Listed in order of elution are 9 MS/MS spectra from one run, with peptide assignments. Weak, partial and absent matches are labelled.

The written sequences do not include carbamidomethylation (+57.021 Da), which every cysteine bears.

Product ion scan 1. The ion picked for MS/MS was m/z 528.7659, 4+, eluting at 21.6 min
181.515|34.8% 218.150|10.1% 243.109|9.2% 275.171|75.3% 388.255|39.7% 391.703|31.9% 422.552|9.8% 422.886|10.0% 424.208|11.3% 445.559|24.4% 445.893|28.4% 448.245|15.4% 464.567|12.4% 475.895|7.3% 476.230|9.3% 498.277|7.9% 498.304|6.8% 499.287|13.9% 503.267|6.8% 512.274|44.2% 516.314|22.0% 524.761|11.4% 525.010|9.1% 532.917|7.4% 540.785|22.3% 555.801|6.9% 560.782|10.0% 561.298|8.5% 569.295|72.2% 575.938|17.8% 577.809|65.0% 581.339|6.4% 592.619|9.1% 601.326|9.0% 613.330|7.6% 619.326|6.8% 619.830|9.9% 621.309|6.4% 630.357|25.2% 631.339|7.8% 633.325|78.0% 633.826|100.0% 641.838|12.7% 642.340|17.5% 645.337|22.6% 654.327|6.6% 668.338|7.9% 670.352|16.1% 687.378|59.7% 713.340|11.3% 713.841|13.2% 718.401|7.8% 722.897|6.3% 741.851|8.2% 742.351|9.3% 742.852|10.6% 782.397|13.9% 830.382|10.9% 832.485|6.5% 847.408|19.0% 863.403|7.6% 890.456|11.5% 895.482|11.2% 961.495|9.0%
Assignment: M[Oxidation]REIVHIQGGQCGNQIGAK, 0.99
Formula: C86H146N30O28S2
Matched intensity: 71%
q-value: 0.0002
Protein: Tubulin beta-1/beta-2 chain (TUBB1, P04690)
Residues whose order the peaks leave open: M1-V5, A18-K19
Fragment ions:
218.150  y2
275.171  y3
388.255  y4
516.314  y5
630.357  y6
687.378  y7
847.408  y8
424.208  y8^2
645.337  b5
782.397  b6
391.703  b6^2
895.482  b7
448.245  b7^2
512.274  b8^2
540.785  b9^2
569.295  b10^2
633.325  b11^2
422.552  b11^3
713.340  b12^2
475.895  b12^3
741.851  b13^2
532.917  b14^3
499.287  y5-17
613.330  y6-17
670.352  y7-17
830.382  y8-17
581.339  b5-64
718.401  b6-64
503.267  b8-18^2
560.782  b10-17^2
243.109  internal NQ
498.304  internal REIV
422.886  b11^3 13C
476.230  b12^3 13C
633.826  b11^2 13C
713.841  b12^2 13C
742.351  b13^2 13C
742.852  b13^2 13C2

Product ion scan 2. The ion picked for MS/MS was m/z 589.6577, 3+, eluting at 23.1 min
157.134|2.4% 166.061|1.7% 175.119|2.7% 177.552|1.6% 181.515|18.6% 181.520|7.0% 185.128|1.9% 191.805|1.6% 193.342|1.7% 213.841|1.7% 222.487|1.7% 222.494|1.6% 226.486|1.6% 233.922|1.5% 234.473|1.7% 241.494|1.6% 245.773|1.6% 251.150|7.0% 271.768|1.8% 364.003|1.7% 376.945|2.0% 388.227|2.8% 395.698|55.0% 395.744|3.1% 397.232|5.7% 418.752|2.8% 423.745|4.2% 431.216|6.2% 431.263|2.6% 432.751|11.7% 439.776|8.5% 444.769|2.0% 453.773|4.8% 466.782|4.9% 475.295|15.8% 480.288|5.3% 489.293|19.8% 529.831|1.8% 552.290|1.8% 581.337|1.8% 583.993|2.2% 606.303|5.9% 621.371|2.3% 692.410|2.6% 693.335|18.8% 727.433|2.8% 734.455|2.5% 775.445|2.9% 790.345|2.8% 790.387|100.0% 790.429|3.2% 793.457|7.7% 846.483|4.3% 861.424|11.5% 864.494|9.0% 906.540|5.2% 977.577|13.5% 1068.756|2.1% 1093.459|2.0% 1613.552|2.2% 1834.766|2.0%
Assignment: LHKELTALAPSACTVR, 0.99
Formula: C76H131N23O23S
Matched intensity: 66%
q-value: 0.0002
Protein: Actin-related protein (ACT2, O24426)
Residues whose order the peaks leave open: L1-H2, K3-L5, T6-A7, A12-V15
Fragment ions:
175.119  y1
606.303  y5
693.335  y6
790.387  y7
395.698  y7^2
861.424  y8
431.216  y8^2
251.150  b2
621.371  b5
793.457  b7
397.232  b7^2
906.540  b8
453.773  b8^2
977.577  b9
489.293  b9^2
581.337  b11^2
775.445  b7-18
388.227  b7-18^2
444.769  b8-18^2
480.288  b9-18^2
157.134  internal AL-28
185.128  internal AL

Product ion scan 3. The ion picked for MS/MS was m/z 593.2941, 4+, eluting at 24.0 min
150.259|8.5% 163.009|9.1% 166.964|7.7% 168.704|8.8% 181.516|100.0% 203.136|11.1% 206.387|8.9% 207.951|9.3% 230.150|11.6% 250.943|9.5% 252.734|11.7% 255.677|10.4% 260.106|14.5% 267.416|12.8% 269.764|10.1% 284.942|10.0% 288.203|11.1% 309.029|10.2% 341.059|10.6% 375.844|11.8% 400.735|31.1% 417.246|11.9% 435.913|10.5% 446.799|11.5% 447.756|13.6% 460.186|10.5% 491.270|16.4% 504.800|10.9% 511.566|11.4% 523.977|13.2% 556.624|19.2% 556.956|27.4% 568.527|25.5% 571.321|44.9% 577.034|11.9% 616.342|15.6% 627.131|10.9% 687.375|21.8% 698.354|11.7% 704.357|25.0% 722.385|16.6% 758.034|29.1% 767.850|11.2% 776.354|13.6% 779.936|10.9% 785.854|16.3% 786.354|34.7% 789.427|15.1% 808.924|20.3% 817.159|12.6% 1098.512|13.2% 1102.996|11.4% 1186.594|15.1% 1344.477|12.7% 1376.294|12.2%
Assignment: VCAEKDSHAACLLDTKGPEIR, 0.90
Formula: C98H164N30O34S2
Matched intensity: 28%
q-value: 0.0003
Protein: Pyruvate kinase (CHLRE_05g234700v5, A0A2K3DST4)
Residues whose order the peaks leave open: A3-E4, K5-D6, S7-H8, A9-D14, T15-K16, G17-P18, I20-R21
Fragment ions:
288.203  y2
417.246  y3
571.321  y5
400.735  y7^2
722.385  y13^2
556.624  y15^3
704.357  y19^3
568.527  y20^4
260.106  b2
460.186  b4
785.854  b14^2
556.956  y15^3 13C

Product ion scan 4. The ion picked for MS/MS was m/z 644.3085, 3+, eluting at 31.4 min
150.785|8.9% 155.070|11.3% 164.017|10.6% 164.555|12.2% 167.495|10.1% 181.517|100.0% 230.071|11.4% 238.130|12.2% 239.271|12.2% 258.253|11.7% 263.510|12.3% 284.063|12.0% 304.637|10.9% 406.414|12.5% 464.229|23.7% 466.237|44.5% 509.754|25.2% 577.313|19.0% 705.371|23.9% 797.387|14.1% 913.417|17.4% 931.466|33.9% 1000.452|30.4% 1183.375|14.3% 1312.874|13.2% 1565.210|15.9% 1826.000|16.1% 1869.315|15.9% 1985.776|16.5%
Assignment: EAPRDCAISPEQLAAM[Oxidation]R, 0.90
Formula: C78H131N25O28S2
Matched intensity: 38%
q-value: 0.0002
Protein: Leucine--tRNA ligase (CHLRE_06g293582v5, A0A2K3DQF5)
Residues whose order the peaks leave open: E1-I8, P10-E11, A14-R17
Fragment ions:
464.229  y4
577.313  y5
705.371  y6
931.466  y8
466.237  y8^2
509.754  y9^2
913.417  b8
1000.452  b9

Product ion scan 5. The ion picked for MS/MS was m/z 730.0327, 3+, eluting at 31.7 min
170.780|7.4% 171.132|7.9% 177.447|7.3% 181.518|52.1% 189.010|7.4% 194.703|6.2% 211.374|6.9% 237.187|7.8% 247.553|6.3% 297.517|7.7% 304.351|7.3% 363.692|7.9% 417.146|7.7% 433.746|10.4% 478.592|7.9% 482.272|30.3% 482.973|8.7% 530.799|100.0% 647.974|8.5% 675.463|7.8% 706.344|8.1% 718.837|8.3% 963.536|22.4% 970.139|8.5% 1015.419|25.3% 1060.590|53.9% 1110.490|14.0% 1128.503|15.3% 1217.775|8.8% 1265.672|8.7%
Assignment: GGAANGSGGGGGGSALPPPQLPQQR, 0.60
Fragment ions:
433.746  y7^2
963.536  y8
482.272  y8^2
1060.590  y9
530.799  y9^2
1015.419  b15
1128.503  b16
1110.490  b16-18

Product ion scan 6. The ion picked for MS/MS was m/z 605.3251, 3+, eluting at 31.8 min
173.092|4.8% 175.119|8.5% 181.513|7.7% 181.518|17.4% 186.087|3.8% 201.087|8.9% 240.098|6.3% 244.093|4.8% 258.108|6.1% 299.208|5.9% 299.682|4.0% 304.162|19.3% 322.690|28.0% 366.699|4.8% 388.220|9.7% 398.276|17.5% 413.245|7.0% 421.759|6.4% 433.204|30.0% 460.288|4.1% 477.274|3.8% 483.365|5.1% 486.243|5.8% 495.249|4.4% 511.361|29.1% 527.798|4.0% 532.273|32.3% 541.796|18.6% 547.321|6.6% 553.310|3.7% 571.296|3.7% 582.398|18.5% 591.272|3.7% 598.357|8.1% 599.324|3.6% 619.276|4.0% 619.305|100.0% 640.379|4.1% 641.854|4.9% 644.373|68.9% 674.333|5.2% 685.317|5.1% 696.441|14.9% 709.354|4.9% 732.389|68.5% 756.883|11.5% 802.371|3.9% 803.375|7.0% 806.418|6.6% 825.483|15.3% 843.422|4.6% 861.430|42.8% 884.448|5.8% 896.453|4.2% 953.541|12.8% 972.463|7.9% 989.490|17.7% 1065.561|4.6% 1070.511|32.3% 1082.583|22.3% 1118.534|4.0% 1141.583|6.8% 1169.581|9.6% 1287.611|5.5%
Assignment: KVAVLANEQELSVEER, 0.99
Formula: C77H132N22O28
Matched intensity: 64%
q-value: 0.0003
Protein: 14-3-3-like protein (erb14, Q7X7A7)
Residues whose order the peaks leave open: K1-A3
Fragment ions:
175.119  y1
304.162  y2
433.204  y3
532.273  y4
619.305  y5
732.389  y6
366.699  y6^2
861.430  y7
989.490  y8
495.249  y8^2
1118.534  y9
299.208  b3
398.276  b4
511.361  b5
582.398  b6
696.441  b7
825.483  b8
413.245  b8^2
953.541  b9
477.274  b9^2
1082.583  b10
541.796  b10^2
641.854  b12^2
843.422  y7-18
972.463  y8-17
486.243  y8-18^2
1065.561  b10-17
483.365  a5
599.324  prec-18^3
186.087  internal AN
240.098  internal EQ-18
244.093  internal NE
258.108  internal EQ
Apparently also in the isolation window: IRLEQEDEGVPSTAIR, 3+, precursor 604.99. Ions: y4 460.288, y5 547.321, b5 640.379, y6 644.373, b7 884.448, b9 1070.511, b10 1169.581

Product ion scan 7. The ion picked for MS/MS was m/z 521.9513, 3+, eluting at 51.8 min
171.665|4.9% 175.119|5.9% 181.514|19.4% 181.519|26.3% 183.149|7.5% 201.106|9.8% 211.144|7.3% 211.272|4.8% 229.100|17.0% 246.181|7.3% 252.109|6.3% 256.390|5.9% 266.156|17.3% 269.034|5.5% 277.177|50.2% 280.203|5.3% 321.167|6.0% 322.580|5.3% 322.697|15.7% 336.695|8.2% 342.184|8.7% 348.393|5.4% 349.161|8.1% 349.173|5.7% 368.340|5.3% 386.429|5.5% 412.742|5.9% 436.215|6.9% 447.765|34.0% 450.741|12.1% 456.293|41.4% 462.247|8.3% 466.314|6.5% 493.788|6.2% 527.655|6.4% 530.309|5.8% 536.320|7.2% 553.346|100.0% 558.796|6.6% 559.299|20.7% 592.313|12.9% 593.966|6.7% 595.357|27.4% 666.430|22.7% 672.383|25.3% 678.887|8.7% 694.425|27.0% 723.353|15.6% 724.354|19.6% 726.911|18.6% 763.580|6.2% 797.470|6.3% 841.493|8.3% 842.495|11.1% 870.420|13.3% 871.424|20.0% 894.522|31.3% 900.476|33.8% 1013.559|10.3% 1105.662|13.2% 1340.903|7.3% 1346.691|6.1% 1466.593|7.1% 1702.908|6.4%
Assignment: IRPVEVFMCSVVK, 0.90
Formula: C70H118N18O18S2
Matched intensity: 14%
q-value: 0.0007
Protein: Uncharacterized protein (CHLRE_11g468300v5, A8JC30)
Residues whose order the peaks leave open: I1-V4, C9-V11, V12-K13
Fragment ions:
246.181  y2
592.313  y5
723.353  y6
870.420  y7
466.314  b4
595.357  b5
694.425  b6
841.493  b7
175.119  b3-18^2
412.742  b7-17^2
Apparently also in the isolation window: LPGGHPLPMLPPLAR, 3+, precursor 522.64. Ions: b2 211.144, y4 456.293, b5 462.247, y5 553.346, b6 559.299, y6 666.430, b7 672.383, y7 797.470, y8 894.522, b9 900.476, b10 1013.559

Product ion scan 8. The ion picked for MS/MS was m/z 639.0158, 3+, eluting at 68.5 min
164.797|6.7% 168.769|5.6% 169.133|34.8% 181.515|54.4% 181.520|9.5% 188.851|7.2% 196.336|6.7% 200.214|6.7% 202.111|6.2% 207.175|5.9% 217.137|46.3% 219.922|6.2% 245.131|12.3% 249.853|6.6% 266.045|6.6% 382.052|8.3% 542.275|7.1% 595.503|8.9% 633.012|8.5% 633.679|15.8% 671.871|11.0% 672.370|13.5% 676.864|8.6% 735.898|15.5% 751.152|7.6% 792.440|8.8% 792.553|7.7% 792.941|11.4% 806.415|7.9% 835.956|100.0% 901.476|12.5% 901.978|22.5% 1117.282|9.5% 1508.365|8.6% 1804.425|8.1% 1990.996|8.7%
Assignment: LMSLQEANRLLEEIQK, 0.90
Formula: C82H143N23O27S
Matched intensity: 49%
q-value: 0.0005
Protein: AAA+ ATPase domain-containing protein (CHLRE_16g685450v5, A0A2K3CUR8)
Residues whose order the peaks leave open: E6-K16
Fragment ions:
671.871  y11^2
735.898  y12^2
792.440  y13^2
835.956  y14^2
901.476  y15^2
245.131  b2
217.137  a2
633.012  prec-18^3
672.370  y11^2 13C
792.941  y13^2 13C
901.978  y15^2 13C

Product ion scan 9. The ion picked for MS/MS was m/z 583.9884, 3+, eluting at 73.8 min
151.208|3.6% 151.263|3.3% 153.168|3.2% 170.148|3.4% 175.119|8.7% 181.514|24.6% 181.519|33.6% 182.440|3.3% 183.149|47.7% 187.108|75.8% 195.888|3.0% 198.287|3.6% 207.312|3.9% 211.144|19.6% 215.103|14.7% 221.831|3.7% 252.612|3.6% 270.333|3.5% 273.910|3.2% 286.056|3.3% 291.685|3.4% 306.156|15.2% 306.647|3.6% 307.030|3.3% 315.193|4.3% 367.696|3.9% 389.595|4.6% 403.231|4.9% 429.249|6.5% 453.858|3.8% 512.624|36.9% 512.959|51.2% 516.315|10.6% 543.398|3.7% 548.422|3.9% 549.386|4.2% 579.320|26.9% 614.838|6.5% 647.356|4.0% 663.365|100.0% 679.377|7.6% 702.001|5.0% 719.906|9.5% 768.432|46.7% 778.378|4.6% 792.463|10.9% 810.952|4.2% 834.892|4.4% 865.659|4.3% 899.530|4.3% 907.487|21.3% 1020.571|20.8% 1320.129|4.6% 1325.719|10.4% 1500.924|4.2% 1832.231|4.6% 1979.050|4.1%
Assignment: DVPIPAHIDIYLLDR, 0.99
Formula: C81H128N20O23
Matched intensity: 74%
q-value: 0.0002
Protein: ABC transporter domain-containing protein (CHLRE_01g023787v5, A0A2K3E6A7)
Residues whose order the peaks leave open: D1-V2, L13-D14
Fragment ions:
175.119  y1
403.231  y3
516.315  y4
679.377  y5
792.463  y6
907.487  y7
1020.571  y8
579.320  y9^2
614.838  y10^2
1325.719  y11
663.365  y11^2
719.906  y12^2
768.432  y13^2
512.624  y13^3
215.103  b2
187.108  a2
183.149  internal PI-28
211.144  internal PI
306.156  internal PAH
647.356  internal PAHIDI
512.959  y13^3 13C

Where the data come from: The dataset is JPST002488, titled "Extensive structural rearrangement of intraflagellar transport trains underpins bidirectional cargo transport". The sample is from Chlamydomonas reinhardtii. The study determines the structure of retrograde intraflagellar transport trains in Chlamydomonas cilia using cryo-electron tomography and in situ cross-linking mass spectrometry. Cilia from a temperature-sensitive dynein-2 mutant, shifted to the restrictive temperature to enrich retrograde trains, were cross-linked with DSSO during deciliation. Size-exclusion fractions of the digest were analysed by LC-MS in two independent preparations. Experimental condition: strain: CC-4422 (dhc1b-3, mt+); genotype: dhc1b-3 temperature-sensitive dynein-2 heavy chain mutant; material: cilia; treatment: 34 °C for 10 hours, in situ DSSO cross-linking; medium: Tris-acetate-phosphate (TAP); extract: DSSO cross-linked peptides, size exclusion chromatography fraction; fraction: SEC C4. Protease used: trypsin. Measured on Orbitrap Eclipse.